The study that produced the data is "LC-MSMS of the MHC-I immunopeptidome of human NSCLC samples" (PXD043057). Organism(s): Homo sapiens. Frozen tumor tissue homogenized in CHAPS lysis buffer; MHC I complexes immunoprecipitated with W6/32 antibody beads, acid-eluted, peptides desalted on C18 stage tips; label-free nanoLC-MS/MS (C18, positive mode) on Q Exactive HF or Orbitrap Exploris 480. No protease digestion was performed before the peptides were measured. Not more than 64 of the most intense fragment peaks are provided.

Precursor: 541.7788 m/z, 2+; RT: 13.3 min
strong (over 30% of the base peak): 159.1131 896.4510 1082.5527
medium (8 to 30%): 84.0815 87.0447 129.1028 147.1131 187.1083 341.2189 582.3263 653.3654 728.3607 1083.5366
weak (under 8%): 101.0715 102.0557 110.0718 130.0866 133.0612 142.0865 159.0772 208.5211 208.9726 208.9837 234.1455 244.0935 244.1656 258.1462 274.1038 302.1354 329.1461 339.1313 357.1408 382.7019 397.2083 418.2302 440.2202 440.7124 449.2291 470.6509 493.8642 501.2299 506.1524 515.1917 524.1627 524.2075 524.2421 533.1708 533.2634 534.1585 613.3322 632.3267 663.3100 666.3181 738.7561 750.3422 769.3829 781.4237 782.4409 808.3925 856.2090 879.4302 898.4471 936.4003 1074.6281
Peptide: SVDQAGKYSK (confidence 0.99)
Elemental formula: C46H75N13O17
Intensity explained: 72%
Observed mass: 1081.543 Da
Explained peaks:
* 147.1131 = y1
* 234.1455 = y2
* 397.2083 = y3
* 582.3263 = y5
* 653.3654 = y6
* 781.4237 = y7
* 896.4510 = y8
* 187.1083 = b2
* 302.1354 = b3
* 501.2299 = b5
* 129.1028 = y1-18
* 130.0866 = y1-17
* 382.7019 = y7-17^2
* 879.4302 = y8-17
* 440.2202 = y8-17^2
* 159.1131 = a2
* 533.2634 = p-17^2
* 1082.5527 = p
* 244.0935 = int. DQ
* 84.0815 = immonium K-17
* 101.0715 = immonium Q